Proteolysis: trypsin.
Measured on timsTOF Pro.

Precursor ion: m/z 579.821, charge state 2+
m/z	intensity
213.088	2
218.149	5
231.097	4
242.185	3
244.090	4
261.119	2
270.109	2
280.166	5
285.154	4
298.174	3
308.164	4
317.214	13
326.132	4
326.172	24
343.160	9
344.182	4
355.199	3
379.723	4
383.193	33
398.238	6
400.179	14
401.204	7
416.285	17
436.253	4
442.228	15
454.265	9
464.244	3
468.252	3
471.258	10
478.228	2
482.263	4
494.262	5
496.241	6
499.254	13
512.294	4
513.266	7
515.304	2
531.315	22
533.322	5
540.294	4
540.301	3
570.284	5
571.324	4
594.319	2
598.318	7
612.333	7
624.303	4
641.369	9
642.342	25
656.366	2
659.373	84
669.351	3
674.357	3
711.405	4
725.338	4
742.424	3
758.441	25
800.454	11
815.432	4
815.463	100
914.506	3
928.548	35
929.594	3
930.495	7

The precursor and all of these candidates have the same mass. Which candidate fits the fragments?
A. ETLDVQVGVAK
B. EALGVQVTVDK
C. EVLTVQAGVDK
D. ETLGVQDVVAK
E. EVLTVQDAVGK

The peptide is ETLGVQDVVAK (D). Tally of matched b and y ions: 7 for A, 2 for B, 1 for C, 13 for D and 1 for E.

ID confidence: secure, 99%
Annotated peaks: 815.463 = y8 | 659.373 = y6 | 928.548 = y9 | 383.193 = b4-H2O | 758.441 = y7 | 642.342 = y6-NH3 | 326.172 = b3-H2O | 531.315 = y5 | 416.285 = y4 | 442.228 = internal-VQDV | 317.214 = y3 | 343.160 = internal-VQD | 641.369 = y6-H2O | 401.204 = b4 | 398.238 = internal-LGVQ | 218.149 = y2 | 482.263 = b5-H2O | 379.723 = y7²⁺ | 344.182 = b3 | 231.097 = b2 | 285.154 = internal-GVQ | 725.338 = b7-H2O | 213.088 = b2-H2O | 515.304 = y10²⁺